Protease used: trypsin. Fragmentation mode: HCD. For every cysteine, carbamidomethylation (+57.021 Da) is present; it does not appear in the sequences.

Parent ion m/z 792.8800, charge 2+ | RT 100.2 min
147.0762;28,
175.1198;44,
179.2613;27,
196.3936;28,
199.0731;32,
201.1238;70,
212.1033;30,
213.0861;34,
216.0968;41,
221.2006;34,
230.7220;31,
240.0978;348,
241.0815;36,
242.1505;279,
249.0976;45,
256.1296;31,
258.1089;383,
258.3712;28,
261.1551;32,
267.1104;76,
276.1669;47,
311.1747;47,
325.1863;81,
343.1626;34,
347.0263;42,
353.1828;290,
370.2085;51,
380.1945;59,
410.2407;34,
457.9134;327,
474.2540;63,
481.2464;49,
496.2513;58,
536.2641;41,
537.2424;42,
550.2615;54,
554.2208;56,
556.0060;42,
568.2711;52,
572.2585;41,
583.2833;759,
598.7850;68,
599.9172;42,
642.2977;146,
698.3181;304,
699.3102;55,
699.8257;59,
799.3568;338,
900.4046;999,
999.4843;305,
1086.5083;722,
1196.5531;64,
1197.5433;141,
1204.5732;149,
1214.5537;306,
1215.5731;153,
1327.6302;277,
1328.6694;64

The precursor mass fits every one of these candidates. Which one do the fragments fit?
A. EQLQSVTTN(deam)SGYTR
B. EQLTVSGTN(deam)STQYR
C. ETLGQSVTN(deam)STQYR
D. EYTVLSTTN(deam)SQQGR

Option A, EQLQSVTTN(deam)SGYTR.

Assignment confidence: almost certain, 99%
Fragment annotation: 175.1198 is y1 +R, 276.1669 is y2 +T, 496.2513 is y4 +GY, 583.2833 is y5 +S, 698.3181 is y6 +N(deam), 799.3568 is y7 +T, 900.4046 is y8 +T, 999.4843 is y9 +V, 1086.5083 is y10 +S, 1214.5537 is y11 +Q, 258.1089 is b2 +EQ, 1196.5531 is y11-H2O, 1197.5433 is y11-NH3, 598.7850 is y11-H2O++, 240.0978 is b2-H2O, 241.0815 is b2-NH3, 353.1828 is b3-H2O, 481.2464 is b4-H2O, 568.2711 is b5-H2O, 201.1238 is internal VT, 216.0968 is internal QS, 242.1505 is internal QL, 370.2085 is internal QLQ